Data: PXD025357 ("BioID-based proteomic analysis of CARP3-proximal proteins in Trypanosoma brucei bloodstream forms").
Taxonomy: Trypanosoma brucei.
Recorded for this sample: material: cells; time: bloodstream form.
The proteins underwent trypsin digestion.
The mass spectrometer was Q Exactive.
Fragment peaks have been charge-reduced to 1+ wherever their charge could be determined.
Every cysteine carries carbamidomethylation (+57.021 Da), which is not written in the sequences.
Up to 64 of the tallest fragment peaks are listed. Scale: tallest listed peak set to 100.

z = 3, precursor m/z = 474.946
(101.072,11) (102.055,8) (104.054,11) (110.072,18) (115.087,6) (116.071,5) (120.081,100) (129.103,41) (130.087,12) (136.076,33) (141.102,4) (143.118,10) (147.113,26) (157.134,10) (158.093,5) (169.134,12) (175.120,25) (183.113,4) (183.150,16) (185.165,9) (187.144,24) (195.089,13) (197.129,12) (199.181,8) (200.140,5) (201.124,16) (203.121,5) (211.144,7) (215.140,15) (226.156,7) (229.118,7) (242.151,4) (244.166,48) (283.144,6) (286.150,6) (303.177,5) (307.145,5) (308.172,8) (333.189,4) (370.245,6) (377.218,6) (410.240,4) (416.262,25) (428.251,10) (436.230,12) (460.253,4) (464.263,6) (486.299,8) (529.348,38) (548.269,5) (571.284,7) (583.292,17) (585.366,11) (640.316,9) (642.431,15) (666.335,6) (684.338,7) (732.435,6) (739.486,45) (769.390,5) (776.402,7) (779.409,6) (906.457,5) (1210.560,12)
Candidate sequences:
* GHLQFTPLLLQR (99%)
Modifications: none; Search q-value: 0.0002; Organism: Trypanosoma brucei; Neutral mass: 1421.816 Da; Order not fixed by the main ion series: G1-H2
Marked peaks:
- 101.072: immonium Q
- 110.072: immonium H
- 120.081: immonium F
- 158.093: y1-NH3
- 175.120: y1
- 183.150: internal PL-CO
- 195.089: b2
- 211.144: internal PL
- 242.151: internal LQ
- 283.144: b5-H2O^2
- 286.150: y2-NH3
- 303.177: y2
- 308.172: b3
- 370.245: y6^2
- 416.262: y3
- 436.230: b4
- 529.348: y4
- 583.292: b5
- 642.431: y5
- 666.335: b6-H2O
- 684.338: b6
- 739.486: y6